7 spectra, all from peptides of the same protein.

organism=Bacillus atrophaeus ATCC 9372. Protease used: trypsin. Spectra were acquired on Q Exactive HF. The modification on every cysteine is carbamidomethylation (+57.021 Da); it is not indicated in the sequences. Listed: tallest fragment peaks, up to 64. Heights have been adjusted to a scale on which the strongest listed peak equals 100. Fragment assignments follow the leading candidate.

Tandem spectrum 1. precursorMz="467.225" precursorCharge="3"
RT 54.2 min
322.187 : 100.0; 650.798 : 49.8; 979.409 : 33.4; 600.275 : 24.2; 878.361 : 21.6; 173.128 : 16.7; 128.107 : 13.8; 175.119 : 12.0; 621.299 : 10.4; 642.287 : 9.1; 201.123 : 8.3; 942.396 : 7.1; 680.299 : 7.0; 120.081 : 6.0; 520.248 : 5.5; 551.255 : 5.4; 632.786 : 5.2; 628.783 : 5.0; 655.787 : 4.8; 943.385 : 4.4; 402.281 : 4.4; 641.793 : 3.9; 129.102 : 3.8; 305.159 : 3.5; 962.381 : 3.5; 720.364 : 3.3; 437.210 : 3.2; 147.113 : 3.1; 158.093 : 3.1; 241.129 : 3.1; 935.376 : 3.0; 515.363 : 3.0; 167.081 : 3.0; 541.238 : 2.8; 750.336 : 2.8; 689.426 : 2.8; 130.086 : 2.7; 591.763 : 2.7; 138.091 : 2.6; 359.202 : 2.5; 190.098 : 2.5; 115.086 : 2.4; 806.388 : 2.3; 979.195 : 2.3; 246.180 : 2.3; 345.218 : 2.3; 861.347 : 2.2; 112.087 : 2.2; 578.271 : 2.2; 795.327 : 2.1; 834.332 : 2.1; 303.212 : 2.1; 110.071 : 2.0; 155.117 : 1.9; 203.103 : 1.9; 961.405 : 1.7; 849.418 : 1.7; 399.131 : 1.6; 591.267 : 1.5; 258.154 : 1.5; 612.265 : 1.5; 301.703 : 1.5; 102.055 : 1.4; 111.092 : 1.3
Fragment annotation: 175.119 y1, 322.187 y2, 437.210 y3, 551.255 y4, 680.299 y5, 795.327 y6, 942.396 y7, 600.275 y9(2+), 650.798 y10(2+), 201.123 b2, 720.364 b6, 849.418 b7, 158.093 y1-NH3, 305.159 y2-NH3, 541.238 y8-NH3(2+), 591.267 y9-H2O(2+), 591.763 y9-NH3(2+), 641.793 y10-H2O(2+), 642.287 y10-NH3(2+), 173.128 a2, 203.103 internal TT, 258.154 internal TR, 359.202 internal TTR, 520.248 internal TRFD, 102.055 imm(E), 112.087 imm(R-NH3), 120.081 imm(F)
Top candidate: VTTRFDENDFR, probability 0.99

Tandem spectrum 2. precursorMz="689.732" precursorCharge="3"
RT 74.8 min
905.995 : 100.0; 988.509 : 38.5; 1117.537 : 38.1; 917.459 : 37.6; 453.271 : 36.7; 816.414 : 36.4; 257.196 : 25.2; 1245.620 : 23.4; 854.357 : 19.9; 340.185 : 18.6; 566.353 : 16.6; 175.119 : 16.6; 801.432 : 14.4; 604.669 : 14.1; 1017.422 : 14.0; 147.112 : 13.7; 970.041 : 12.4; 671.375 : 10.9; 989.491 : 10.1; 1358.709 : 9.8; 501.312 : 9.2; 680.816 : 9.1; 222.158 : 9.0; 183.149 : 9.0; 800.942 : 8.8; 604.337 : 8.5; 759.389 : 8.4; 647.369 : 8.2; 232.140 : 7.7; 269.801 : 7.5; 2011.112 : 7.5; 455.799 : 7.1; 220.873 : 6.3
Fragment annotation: 175.119 y1, 501.312 y4, 759.389 y6, 816.414 y7, 917.459 y8, 988.509 y9, 1117.537 y10, 1245.620 y11, 1358.709 y12, 800.942 y14(2+), 905.995 y16(2+), 970.041 y17(2+), 257.196 b2, 340.185 internal PLE, 453.271 internal PLEI, 566.353 internal PLEII
Top candidate: KKPLEIIKEATGEELNVR, probability 0.99

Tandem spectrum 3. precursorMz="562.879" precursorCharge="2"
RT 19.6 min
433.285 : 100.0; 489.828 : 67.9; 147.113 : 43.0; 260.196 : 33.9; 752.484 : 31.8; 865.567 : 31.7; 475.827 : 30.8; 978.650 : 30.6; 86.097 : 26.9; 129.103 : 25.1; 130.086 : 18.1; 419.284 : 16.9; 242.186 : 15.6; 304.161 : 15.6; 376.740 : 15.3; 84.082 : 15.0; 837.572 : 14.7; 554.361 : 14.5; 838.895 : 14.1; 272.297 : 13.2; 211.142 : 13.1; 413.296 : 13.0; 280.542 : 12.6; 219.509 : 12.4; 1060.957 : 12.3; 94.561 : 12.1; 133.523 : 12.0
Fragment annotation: 147.113 y1, 260.196 y2, 413.296 b3, 752.484 b6, 376.740 b6(2+), 865.567 b7, 433.285 b7(2+), 978.650 b8, 489.828 b8(2+), 129.103 y1-H2O, 130.086 y1-NH3, 242.186 y2-H2O, 475.827 y8-H2O(2+), 837.572 a7, 554.361 p-NH3(2+), 84.082 imm(K-NH3), 86.097 imm(L/I)
Top candidate: RKKPLEIIK, probability 0.98

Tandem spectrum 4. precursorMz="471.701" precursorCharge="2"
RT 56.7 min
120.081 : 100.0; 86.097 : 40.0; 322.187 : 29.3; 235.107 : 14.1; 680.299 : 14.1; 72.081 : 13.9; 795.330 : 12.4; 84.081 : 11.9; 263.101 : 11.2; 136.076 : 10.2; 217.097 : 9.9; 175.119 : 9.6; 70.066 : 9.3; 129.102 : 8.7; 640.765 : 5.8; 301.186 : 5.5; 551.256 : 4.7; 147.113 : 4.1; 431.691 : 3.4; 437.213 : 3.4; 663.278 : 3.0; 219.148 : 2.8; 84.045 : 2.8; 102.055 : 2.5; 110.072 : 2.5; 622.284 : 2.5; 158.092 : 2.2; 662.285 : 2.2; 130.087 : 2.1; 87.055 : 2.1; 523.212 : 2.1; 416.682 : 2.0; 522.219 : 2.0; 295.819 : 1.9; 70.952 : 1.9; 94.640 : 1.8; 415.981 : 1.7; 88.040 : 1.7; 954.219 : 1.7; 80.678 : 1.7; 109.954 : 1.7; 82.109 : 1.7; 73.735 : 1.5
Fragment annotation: 175.119 y1, 322.187 y2, 437.213 y3, 551.256 y4, 680.299 y5, 795.330 y6, 263.101 b2, 158.092 y1-NH3, 662.285 y5-H2O, 663.278 y5-NH3, 235.107 a2, 84.045 imm(E-H2O), 87.055 imm(N), 88.040 imm(D), 102.055 imm(E), 120.081 imm(F)
Top candidate: FDENDFR, probability 0.99

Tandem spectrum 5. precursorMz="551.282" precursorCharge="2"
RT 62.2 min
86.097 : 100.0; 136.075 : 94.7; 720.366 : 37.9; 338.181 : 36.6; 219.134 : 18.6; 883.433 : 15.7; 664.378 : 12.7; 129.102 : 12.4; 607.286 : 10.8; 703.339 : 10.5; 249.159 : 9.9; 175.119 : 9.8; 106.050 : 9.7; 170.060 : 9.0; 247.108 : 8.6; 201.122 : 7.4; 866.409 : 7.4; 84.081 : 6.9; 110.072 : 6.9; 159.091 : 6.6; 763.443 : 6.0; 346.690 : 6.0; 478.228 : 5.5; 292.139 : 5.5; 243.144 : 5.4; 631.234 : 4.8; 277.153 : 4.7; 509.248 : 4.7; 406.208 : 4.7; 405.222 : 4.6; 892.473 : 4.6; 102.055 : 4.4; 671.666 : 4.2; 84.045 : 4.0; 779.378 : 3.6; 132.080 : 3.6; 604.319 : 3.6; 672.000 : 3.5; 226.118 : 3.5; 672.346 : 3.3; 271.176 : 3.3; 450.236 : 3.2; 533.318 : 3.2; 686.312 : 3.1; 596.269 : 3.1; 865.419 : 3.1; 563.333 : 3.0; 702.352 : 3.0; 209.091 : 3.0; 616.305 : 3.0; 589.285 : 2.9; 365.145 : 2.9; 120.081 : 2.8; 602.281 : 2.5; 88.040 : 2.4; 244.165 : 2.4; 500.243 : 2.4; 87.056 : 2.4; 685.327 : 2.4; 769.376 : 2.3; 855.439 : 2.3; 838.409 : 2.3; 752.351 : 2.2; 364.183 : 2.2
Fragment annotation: 106.050 y1, 219.134 y2, 243.144 b2, 406.208 b3, 607.286 b5, 720.366 b6, 883.433 b7, 88.040 y1-H2O, 201.122 y2-H2O, 364.183 y3-H2O, 226.118 b2-NH3, 702.352 b6-H2O, 703.339 b6-NH3, 865.419 b7-H2O, 866.409 b7-NH3, 87.056 a1, 855.439 a7, 249.159 internal LY-CO, 277.153 internal LY, 365.145 internal YSN, 478.228 internal YSNL, 84.081 imm(K-NH3), 86.097 imm(L/I), 136.075 imm(Y)
Top candidate: NKYSNLYLS, probability 0.99

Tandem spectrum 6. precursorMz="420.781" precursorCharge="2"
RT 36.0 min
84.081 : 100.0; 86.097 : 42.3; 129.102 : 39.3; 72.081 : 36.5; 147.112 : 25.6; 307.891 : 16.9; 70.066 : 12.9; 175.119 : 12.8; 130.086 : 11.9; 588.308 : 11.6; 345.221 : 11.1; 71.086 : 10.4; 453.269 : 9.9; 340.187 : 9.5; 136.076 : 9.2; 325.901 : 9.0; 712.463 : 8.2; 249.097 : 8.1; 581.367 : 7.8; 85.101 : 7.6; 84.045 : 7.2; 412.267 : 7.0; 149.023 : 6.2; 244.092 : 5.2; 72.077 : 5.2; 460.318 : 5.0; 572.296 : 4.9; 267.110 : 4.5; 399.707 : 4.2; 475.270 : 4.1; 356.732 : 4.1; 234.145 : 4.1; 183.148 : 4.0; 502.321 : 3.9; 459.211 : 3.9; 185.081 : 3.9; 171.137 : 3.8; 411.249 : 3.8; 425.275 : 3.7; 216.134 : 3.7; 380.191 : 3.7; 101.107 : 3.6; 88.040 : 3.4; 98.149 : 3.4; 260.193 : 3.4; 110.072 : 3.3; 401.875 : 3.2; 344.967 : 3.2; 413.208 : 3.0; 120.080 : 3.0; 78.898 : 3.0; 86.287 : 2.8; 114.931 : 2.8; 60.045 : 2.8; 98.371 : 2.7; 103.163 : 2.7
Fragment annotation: 147.112 y1, 260.193 y2, 502.321 y4, 712.463 y6, 356.732 y6(2+), 581.367 b5, 129.102 y1-H2O, 130.086 y1-NH3, 101.107 a1, 412.267 p-NH3(2+), 340.187 internal PLE, 453.269 internal PLEI, 70.066 imm(P), 84.045 imm(E-H2O), 84.081 imm(K-NH3), 86.097 imm(L/I)
Top candidate: KPLEIIK, probability 0.90

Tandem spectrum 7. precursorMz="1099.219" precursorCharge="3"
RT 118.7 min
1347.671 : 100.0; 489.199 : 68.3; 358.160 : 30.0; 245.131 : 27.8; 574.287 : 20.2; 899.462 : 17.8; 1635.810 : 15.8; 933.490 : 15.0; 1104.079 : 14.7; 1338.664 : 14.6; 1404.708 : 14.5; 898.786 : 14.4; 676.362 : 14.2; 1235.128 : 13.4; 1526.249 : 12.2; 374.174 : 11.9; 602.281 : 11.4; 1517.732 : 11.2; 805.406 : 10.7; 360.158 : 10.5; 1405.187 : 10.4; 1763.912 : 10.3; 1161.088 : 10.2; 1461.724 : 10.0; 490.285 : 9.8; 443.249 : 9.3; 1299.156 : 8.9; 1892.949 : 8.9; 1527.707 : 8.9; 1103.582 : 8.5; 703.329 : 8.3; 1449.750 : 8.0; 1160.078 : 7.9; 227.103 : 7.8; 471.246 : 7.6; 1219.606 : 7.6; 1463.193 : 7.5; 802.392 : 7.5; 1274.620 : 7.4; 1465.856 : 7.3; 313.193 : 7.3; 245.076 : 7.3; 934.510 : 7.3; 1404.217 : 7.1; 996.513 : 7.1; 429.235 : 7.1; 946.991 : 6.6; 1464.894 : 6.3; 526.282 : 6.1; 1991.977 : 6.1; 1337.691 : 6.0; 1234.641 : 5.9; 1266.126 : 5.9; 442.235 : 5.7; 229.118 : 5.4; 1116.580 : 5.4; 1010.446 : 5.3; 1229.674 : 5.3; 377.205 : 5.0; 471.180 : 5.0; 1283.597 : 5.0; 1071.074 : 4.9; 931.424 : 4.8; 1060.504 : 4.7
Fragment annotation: 377.205 y3, 490.285 y4, 676.362 y5, 805.406 y6, 933.490 y7, 1449.750 y11, 1635.810 y13, 1763.912 y14, 1892.949 y15, 946.991 y15(2+), 996.513 y16(2+), 1103.582 y18(2+), 1161.088 y19(2+), 1234.641 y20(2+), 1299.156 y21(2+), 1347.671 y22(2+), 1404.217 y23(2+), 1461.724 y24(2+), 1526.249 y25(2+), 245.131 b2, 374.174 b3, 489.199 b4, 602.281 b5, 1338.664 y22-H2O(2+), 1517.732 y25-NH3(2+), 471.180 b4-H2O, 574.287 a5, 227.103 internal PE, 229.118 internal DL, 245.076 internal ED, 358.160 internal LED, 443.249 internal TLVE, 703.329 internal PEFDTL, 1104.079 y18(2+) 13C, 1404.708 y23(2+) 13C
Top candidate: MLEDLPEFDTLVEKGEFQQIKEWLTEK, probability 0.99

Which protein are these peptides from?
Metal-dependent carboxypeptidase (BATR1942_08895, A0ABN3ZD92).

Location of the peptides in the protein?
VTTRFDENDFR (247-257), FDENDFR (251-257), MLEDLPEFDTLVEKGEFQQIKEWLTEK (434-460), RKKPLEIIK (467-475), KKPLEIIKEATGEELNVR (468-485), KPLEIIK (469-475), NKYSNLYLS (493-501).

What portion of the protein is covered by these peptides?
The peptides include 66 of the 501 residues of the protein (13%).